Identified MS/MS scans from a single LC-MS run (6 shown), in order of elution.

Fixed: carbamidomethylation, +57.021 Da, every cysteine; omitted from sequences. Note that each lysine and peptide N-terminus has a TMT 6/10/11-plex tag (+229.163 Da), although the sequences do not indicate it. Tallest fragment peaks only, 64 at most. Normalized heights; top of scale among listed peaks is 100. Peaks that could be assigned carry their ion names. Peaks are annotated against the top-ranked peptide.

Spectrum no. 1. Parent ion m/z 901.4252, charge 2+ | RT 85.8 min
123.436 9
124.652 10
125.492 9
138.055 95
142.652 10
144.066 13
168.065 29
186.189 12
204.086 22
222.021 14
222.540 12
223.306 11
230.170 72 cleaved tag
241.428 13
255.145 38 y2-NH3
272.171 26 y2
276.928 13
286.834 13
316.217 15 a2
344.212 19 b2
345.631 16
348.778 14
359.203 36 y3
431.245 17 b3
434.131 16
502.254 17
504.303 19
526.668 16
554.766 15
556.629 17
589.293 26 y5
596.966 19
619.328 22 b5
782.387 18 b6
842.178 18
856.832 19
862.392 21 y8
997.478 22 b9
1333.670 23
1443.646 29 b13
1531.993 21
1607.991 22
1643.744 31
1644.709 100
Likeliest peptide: GGSTSYGTGSETESPR 0.99
Modified residues: only the fixed ones; Precursor error: +1.6 ppm; Intensity explained: 35%; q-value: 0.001; Measured neutral mass: 1800.836 Da; Residues the ladder does not order: G1-G2, T4-S5, G7-T8, S10-E11, T12-E13, P15-R16

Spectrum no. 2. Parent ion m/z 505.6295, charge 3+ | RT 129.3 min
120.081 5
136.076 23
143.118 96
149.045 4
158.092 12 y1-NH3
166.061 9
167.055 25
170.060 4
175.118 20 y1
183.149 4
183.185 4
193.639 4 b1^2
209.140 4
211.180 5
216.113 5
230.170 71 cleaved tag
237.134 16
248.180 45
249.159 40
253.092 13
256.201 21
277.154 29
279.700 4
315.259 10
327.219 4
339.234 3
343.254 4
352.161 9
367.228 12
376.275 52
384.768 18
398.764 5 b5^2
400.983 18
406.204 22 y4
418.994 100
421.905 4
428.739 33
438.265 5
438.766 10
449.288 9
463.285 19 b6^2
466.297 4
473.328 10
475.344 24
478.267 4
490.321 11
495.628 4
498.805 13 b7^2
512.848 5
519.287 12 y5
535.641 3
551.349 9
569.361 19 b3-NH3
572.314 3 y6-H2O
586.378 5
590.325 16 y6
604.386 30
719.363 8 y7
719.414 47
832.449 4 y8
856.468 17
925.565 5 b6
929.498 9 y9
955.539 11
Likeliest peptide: RLSPLEALSSGR 0.90
Modified residues: only the fixed ones; Precursor error: -7.4 ppm; Intensity explained: 23%; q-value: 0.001; Measured neutral mass: 1513.867 Da; Residues the ladder does not order: L2-S3, S9-G11

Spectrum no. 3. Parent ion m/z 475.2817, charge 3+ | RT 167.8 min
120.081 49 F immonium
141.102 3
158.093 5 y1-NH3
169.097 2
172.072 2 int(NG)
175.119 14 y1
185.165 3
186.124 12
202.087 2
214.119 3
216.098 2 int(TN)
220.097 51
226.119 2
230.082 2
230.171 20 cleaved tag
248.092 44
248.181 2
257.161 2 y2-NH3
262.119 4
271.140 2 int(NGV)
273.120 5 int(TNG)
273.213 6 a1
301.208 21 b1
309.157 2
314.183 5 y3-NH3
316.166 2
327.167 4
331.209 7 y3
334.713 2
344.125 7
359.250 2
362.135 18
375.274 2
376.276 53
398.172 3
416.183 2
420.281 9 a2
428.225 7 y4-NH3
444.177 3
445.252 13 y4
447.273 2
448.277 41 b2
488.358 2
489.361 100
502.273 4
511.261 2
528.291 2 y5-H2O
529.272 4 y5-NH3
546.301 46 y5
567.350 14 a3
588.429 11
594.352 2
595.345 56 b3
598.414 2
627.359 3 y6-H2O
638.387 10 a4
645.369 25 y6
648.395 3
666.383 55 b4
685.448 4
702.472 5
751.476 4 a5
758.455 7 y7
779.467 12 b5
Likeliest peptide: AFFALVTNGVR 0.99
Modified residues: only the fixed ones; Precursor error: +3.3 ppm; Intensity explained: 55%; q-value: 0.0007; Measured neutral mass: 1422.823 Da; Residues the ladder does not order: G9-V10

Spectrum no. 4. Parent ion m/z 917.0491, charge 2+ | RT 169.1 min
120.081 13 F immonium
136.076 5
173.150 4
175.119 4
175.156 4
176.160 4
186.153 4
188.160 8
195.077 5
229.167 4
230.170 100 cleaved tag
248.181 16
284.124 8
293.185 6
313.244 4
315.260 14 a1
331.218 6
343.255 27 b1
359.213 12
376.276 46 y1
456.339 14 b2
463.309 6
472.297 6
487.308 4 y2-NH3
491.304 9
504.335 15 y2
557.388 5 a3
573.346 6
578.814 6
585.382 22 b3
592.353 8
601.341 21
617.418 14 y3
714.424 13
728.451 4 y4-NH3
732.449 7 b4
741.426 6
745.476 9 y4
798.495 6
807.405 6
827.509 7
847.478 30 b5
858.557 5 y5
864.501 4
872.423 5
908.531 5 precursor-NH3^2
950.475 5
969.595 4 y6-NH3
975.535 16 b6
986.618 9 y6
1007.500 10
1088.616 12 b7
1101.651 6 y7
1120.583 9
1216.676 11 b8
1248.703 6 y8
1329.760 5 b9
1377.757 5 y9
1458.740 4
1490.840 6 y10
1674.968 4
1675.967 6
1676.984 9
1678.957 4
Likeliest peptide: LLEFDQLQLQK 0.99
Modified residues: only the fixed ones; Precursor error: +1.3 ppm; Intensity explained: 62%; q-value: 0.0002; Measured neutral mass: 1832.084 Da; Residues the ladder does not order: none

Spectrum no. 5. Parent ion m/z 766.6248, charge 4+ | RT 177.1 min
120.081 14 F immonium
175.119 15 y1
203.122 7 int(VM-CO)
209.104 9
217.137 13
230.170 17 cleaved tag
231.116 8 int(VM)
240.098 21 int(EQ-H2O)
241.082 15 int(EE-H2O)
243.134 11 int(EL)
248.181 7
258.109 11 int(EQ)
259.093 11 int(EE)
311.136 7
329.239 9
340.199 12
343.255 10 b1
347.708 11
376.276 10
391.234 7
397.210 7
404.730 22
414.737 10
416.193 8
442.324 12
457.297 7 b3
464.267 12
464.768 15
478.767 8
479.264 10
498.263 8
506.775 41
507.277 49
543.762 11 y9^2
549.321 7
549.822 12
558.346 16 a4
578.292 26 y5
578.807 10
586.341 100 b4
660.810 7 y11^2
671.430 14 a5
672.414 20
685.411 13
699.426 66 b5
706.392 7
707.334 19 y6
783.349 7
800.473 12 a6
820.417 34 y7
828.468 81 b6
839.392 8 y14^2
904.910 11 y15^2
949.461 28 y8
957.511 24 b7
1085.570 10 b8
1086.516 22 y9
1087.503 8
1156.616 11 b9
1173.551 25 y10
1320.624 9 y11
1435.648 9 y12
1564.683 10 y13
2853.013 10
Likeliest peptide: IGGELEEQAVMLEDFSHELESTQSR 0.99
Modified residues: only the fixed ones; Precursor error: -0.1 ppm; Intensity explained: 65%; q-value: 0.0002; Measured neutral mass: 3062.470 Da; Residues the ladder does not order: S21-S24

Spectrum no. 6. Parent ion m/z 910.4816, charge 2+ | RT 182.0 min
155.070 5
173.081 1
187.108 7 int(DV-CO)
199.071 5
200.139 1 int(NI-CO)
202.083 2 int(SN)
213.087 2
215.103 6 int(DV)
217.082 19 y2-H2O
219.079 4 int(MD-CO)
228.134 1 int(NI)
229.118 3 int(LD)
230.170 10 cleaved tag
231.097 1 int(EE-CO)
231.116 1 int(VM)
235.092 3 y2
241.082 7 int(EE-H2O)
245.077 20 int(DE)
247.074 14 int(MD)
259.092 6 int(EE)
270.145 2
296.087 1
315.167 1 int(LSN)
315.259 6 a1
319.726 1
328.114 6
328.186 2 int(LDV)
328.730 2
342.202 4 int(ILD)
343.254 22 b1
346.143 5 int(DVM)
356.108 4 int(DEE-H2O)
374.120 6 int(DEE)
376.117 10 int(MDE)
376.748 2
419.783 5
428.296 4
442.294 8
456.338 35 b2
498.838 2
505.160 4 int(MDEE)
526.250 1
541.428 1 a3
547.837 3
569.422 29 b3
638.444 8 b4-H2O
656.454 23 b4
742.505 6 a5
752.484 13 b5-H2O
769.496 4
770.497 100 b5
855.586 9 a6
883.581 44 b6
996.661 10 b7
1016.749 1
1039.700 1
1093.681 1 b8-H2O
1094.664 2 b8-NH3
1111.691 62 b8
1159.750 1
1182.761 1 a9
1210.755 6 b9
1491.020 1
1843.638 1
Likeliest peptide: ILLSNILDVMDEES 0.99
Modified residues: only the fixed ones; Precursor error: -0.1 ppm; Intensity explained: 90%; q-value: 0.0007; Measured neutral mass: 1818.949 Da; Residues the ladder does not order: M10-E12, E13-S14

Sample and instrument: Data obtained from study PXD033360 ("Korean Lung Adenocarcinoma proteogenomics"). Taxon: Homo sapiens. Sample conditions: material: lung tissue; clinical group: never-smoker lung adenocarcinoma without EGFR or ALK alteration; extract: tryptic peptides, high-pH reversed-phase fraction, global proteome; fraction: 13. Protein digestion was performed with trypsin. These are HCD spectra acquired on Q Exactive.